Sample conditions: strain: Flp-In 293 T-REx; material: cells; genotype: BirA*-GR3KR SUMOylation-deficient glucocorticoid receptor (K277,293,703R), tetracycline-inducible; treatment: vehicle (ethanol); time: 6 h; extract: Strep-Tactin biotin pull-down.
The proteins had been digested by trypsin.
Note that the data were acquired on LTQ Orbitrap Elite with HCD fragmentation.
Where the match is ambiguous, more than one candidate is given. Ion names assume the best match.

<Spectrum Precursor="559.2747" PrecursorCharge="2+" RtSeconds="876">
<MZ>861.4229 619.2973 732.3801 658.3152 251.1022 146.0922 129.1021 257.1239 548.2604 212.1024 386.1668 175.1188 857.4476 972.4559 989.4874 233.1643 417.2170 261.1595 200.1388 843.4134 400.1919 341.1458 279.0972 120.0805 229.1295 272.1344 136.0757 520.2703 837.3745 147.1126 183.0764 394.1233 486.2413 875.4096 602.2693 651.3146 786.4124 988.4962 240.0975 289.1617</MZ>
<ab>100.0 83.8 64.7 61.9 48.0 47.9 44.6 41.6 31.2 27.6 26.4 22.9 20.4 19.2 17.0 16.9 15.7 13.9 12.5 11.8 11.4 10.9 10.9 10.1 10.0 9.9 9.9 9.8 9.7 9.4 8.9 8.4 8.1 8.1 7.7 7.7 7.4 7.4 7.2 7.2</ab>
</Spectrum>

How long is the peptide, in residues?
9 residues.

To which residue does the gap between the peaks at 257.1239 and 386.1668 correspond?
Difference 129.0429, in line with glutamate (E) (residue mass 129.0426).

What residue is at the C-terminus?
The residue is arginine (R).

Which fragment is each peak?
175.12 → y1 +R
289.16 → y2 +N
417.22 → y3 +Q
548.26 → y4 +M
619.30 → y5 +A
732.38 → y6 +I
861.42 → y7 +E
989.49 → y8 +Q
257.12 → b2 +(cam)-AQ
386.17 → b3 +E
272.13 → y2-NH3
400.19 → y3-NH3
602.27 → y5-NH3
843.41 → y7-H2O
972.46 → y8-NH3
486.24 → y8-H2O²⁺
240.10 → b2-NH3
229.13 → a2

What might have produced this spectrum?
(cam)-AQEIAMQNR [very likely, 85%]

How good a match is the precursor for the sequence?
The theoretical m/z is 559.2746, which gives an error of +0.2 ppm.

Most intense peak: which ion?
m/z 861.4229 is assigned as y7, that is, the last 7 residues (EIAMQNR), charge 1+.